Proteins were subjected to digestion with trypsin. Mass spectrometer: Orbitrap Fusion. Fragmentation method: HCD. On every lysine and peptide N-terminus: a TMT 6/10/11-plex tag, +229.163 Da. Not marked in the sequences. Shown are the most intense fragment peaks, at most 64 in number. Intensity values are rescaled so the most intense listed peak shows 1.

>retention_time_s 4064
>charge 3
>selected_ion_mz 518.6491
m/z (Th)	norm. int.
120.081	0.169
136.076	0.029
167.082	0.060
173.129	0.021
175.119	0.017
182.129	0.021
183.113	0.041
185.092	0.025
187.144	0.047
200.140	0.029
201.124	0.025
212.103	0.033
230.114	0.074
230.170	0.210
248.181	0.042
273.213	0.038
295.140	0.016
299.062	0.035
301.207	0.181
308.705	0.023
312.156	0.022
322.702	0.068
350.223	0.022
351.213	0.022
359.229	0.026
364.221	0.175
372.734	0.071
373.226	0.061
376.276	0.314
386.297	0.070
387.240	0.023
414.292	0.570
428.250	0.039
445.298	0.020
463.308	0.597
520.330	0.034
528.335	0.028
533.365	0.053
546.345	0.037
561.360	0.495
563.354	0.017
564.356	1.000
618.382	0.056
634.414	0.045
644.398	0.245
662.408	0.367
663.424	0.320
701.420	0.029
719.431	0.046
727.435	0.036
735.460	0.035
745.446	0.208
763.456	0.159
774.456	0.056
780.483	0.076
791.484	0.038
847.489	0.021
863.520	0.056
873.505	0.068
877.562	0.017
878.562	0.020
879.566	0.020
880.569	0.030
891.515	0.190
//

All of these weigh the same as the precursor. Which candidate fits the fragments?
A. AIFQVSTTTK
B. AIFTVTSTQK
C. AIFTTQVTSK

Chosen: C (AIFTTQVTSK). Tally of matched b and y ions: 4 for A, 5 for B and 11 for C.

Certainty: firm, 99%
Explained peaks: 564.356 = y3, 463.308 = y2, 414.292 = b2, 561.360 = b3, 662.408 = b4, 663.424 = y4, 376.276 = y1, 644.398 = b4-H2O, 230.170 = tag ion, 745.446 = b5-H2O, 891.515 = b6, 301.207 = b1, 120.081 = immonium F, 763.456 = b5, 230.114 = TQ internal, 386.297 = a2, 873.505 = b6-H2O, 774.456 = y5-NH3, 863.520 = a6, 533.365 = a3, 634.414 = a4, 183.113 = VT-H2O internal, 273.213 = a1, 791.484 = y5, 546.345 = y3-H2O, 735.460 = a5, 212.103 = TQ-H2O internal, 201.124 = VT internal, 387.240 = y5-H2O++, 173.129 = VT-CO internal, 445.298 = y2-H2O